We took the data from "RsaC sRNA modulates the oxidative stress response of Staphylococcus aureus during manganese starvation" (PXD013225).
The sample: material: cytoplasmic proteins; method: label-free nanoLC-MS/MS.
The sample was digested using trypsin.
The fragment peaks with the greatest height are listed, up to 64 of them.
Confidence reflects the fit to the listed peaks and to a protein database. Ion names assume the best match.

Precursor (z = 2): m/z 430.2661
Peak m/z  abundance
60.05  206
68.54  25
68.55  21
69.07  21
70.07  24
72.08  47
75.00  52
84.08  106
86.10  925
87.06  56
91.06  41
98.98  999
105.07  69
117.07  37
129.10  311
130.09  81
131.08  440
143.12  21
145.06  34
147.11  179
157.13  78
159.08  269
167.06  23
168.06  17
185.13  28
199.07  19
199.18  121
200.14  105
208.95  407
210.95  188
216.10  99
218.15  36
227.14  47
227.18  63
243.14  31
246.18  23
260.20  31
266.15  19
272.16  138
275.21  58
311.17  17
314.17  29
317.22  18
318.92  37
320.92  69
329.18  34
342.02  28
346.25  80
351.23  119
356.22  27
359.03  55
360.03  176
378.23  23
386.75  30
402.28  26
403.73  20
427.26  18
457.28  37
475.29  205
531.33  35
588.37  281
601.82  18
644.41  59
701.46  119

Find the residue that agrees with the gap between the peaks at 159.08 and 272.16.
The distance between the peaks is 113.08, which fits the residue mass of leucine or isoleucine (L/I), 113.08.

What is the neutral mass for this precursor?
Mass (neutral) 858.518 Da, computed as (m/z − 1.00728) × 2.

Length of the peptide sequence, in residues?
Its length is 8 residues.

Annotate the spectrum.
147.11 is y1+ +K | 275.21 is y2+ +K | 346.25 is y3+ +A | 475.29 is y4+ +E | 588.37 is y5+ +I | 701.46 is y6+ +I | 351.23 is y6++ | 386.75 is y7++ +A | 159.08 is b2+ +SA | 272.16 is b3+ +I | 129.10 is y1-H2O+ | 130.09 is y1-NH3+ | 457.28 is y4-H2O+ | 60.05 is a1+ | 131.08 is a2+ | 157.13 is internal-AI-CO | 185.13 is internal-AI | 199.18 is internal-II-CO | 200.14 is internal-AK | 227.18 is internal-II | 243.14 is internal-IE | 311.17 is internal-EAK-H2O | 314.17 is internal-IEA | 329.18 is internal-EAK | 356.22 is internal-IIE | 427.26 is internal-AIIE | 84.08 is imm K-NH3 | 86.10 is imm L/I

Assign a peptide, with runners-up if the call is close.
SAIIEAKK, probability 0.99

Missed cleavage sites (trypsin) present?
Total missed: 1 (after K7).

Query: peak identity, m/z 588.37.
m/z 588.37 is due to y5+, that is, the last 5 residues (IEAKK), charge 1+.